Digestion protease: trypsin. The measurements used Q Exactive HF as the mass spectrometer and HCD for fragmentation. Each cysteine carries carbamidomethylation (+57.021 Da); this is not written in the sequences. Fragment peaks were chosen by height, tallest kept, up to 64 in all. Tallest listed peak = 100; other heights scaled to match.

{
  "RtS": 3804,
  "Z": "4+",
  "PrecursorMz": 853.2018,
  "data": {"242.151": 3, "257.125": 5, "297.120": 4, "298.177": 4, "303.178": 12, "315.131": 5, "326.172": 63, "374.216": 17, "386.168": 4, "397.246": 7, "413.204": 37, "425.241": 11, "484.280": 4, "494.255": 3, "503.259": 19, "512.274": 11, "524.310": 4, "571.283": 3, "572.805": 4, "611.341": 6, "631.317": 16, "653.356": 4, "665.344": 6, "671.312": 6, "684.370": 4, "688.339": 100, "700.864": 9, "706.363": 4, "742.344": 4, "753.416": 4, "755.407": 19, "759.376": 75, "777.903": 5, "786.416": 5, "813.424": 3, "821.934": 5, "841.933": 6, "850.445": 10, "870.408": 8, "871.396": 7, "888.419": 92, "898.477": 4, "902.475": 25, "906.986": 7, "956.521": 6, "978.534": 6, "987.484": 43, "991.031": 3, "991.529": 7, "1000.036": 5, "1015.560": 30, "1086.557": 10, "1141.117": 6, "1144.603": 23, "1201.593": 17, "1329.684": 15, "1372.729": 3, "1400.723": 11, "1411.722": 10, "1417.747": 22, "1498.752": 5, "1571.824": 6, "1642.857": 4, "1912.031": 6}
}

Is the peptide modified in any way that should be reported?
Affirmative: carbamylation on K14.

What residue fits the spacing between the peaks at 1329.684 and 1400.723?
Taking the difference yields 71.039, in agreement with alanine (A), residue mass 71.037.

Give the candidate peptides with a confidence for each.
1. VAEDRLAFIEGQAK(+43.01)AGLVSPLDVVEAGQEAQR, probability 0.90

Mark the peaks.
AGL internal	242.151
GQA internal	257.125
EGQ-H2O internal	297.120
SPL internal	298.177
y2	303.178
EGQ internal	315.131
PLD internal	326.172
y3	374.216
EGQA internal	386.168
LVSP internal	397.246
SPLD internal	413.204
PLDV internal	425.241
y4	503.259
PLDVV internal	524.310
b5	571.283
b10^2	572.805
y5	631.317
PLDVVE internal	653.356
b12^2	665.344
y6-NH3	671.312
b6	684.370
y6	688.339
b13^2	700.864
y13^2	706.363
y7-NH3	742.344
b7	755.407
y7	759.376
b14-NH3^2	777.903
b14^2	786.416
b15-NH3^2	813.424
b15^2	821.934
b16-NH3^2	841.933
b16^2	850.445
y8-H2O	870.408
y8-NH3	871.396
y8	888.419
b17-NH3^2	898.477
b8	902.475
b17^2	906.986
b18^2	956.521
y9	987.484
b19-H2O^2	991.031
b19-NH3^2	991.529
b19^2	1000.036
b9	1015.560
y10	1086.557
b10	1144.603
y11	1201.593
b12	1329.684
a13	1372.729
b13	1400.723
y13	1411.722
y14	1498.752
b14	1571.824
b15	1642.857
b18	1912.031